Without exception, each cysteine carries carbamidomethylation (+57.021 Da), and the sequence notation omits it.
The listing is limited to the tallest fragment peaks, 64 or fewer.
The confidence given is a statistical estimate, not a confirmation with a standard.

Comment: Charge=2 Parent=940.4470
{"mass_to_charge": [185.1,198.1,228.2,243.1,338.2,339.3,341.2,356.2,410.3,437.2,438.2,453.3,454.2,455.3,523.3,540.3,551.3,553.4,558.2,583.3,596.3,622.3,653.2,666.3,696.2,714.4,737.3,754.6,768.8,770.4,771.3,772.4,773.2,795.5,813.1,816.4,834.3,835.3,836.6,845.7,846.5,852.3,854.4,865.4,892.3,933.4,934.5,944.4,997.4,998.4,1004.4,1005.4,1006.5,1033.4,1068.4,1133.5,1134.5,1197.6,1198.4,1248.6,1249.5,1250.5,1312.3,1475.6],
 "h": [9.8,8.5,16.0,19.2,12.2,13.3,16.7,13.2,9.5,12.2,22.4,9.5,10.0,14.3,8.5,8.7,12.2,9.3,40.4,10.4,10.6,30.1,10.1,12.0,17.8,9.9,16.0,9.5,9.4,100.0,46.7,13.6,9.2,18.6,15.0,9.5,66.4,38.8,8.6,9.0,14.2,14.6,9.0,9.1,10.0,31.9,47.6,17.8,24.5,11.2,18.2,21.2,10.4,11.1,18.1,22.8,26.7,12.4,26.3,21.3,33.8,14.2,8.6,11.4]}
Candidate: LVQNLDEAYPDATGAM(ox)R
Est. probability: 99%
Modifications: oxidation on M16; Formula: C79H126N22O29S; Calculated mass: 1878.8782 Da; Mass error: +0.7 ppm; Matched intensity: 38%; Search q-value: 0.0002
Peak assignments: 185.1 a2, 341.2 b3, 437.2 b4-H2O, 438.2 b4-NH3, 455.3 b4, 540.3 a5, 551.3 b5-NH3 or y5, 622.3 y6, 666.3 b6-NH3, 737.3 y7, 770.4 y14(2+), 816.4 y8-H2O, 834.3 y8, 835.3 y8 isotope, 865.4 b8-H2O, 997.4 y9, 998.4 y9 isotope, 1068.4 y10, 1197.6 y11

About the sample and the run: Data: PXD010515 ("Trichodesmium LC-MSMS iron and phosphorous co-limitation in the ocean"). In terms of species, the sample is from Trichodesmium erythraeum IMS101. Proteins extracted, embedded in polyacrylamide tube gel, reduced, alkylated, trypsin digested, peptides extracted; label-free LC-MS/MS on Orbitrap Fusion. The sample: strain: IMS101. The digest was prepared with trypsin. Acquired on Orbitrap Fusion. MS2 resolution: low (0.5 m/z tolerance).